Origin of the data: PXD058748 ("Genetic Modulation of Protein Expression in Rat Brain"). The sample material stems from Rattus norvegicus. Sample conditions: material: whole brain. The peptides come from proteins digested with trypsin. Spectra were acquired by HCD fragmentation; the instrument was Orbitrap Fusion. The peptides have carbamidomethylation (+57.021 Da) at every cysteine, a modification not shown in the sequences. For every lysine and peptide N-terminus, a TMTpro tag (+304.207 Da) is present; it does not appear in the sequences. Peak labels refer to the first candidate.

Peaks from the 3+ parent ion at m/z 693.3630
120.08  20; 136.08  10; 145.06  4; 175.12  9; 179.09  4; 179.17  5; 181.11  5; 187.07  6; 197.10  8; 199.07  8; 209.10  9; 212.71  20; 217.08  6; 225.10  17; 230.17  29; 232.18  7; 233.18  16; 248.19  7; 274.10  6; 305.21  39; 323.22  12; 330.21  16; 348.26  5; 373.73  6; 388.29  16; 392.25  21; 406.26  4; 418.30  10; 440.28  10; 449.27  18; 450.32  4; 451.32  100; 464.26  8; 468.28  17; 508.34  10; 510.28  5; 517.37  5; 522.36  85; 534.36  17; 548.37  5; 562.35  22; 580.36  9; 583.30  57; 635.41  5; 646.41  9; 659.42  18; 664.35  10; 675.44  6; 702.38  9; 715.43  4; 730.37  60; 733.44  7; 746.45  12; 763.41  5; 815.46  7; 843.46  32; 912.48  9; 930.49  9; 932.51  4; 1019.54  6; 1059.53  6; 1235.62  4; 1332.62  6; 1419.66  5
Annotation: y1 = 451.32; y2 = 522.36; b3 = 730.37; b2 = 583.30; intact tag = 305.21; b4 = 843.46; imm(F) = 120.08; y3 = 659.42; SH internal = 225.10; b1 = 468.28; y3²⁺ = 330.21; y4 = 746.45; a1 = 440.28; imm(Y) = 136.08; HA internal = 209.10; b5-H2O = 912.48; b5 = 930.49; a3 = 702.38; SH-CO internal = 197.10; SE-H2O internal = 199.07; a4 = 815.46; y7 = 1019.54; ESG internal = 274.10; b6 = 1059.53; b9 = 1332.62; y4²⁺ = 373.73; SE internal = 217.08; GE internal = 187.07; y7²⁺ = 510.28; HA-CO internal = 181.11; b10 = 1419.66; SG internal = 145.06; y9 = 1235.62; y6 = 932.51
Proposed peptides:
  YDFLSESGESHAK (confident)
Intensity explained: 67%
Cleavages seen: 11 of 12
Protein: Double-stranded RNA-specific editase 1 (Adarb1, P51400)
Protein positions: 249-261
Organism: Rattus norvegicus
Residues whose order the peaks leave open: G8-E9